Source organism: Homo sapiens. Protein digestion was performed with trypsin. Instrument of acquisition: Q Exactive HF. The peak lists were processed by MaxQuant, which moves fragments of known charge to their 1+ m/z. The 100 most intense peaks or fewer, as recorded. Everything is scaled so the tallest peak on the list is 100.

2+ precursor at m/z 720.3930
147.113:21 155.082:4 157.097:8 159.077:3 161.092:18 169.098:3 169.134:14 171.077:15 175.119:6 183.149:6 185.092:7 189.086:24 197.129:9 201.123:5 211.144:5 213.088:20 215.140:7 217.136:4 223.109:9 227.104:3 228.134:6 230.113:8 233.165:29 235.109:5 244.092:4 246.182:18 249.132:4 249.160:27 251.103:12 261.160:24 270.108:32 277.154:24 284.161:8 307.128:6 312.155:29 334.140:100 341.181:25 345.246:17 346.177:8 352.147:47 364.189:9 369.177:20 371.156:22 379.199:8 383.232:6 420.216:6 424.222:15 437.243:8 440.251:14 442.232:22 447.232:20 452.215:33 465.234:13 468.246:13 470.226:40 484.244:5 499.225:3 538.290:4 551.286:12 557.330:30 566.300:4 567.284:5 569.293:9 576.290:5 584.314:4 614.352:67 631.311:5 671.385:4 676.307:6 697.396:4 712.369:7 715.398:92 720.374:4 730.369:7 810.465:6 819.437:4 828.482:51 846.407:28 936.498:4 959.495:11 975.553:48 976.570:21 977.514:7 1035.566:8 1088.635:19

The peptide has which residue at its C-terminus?
Lysine [K].

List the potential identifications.
TSYLFITGPDVVK
Match confidence: firm, 99%

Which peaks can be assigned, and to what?
147.113: y1, 246.182: y2, 345.246: y3, 557.330: y5, 614.352: y6, 715.398: y7, 828.482: y8, 975.553: y9, 1088.635: y10, 189.086: b2, 352.147: b3, 465.234: b4, 697.396: y7-H2O, 810.465: y8-H2O, 171.077: b2-H2O, 334.140: b3-H2O, 161.092: a2, 437.243: a4, 155.082: int(GP), 159.077: int(TG), 185.092: int(PD-CO), 197.129: int(IT-H2O), 213.088: int(PD), 215.140: int(IT), 223.109: int(SY-CO), 233.165: int(LF-CO), 249.160: int(YL-CO), 251.103: int(SY), 261.160: int(LF), 270.108: int(GPD), 277.154: int(YL), 312.155: int(PDV), 346.177: int(SYL-H2O), 364.189: int(SYL), 369.177: int(GPDV), 371.156: int(TGPD), 424.222: int(YLF)

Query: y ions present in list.
y1, y2, y3, y5, y6, y7, y8, y9 and y10.

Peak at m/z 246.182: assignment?
m/z 246.182 is identified as y2, representing the last 2 residues (VK), charge 1+.

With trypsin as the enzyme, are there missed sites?
No missed cleavages.

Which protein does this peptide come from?
Propionyl-CoA carboxylase beta chain, mitochondrial (PCCB, P05166), residues 220 to 232.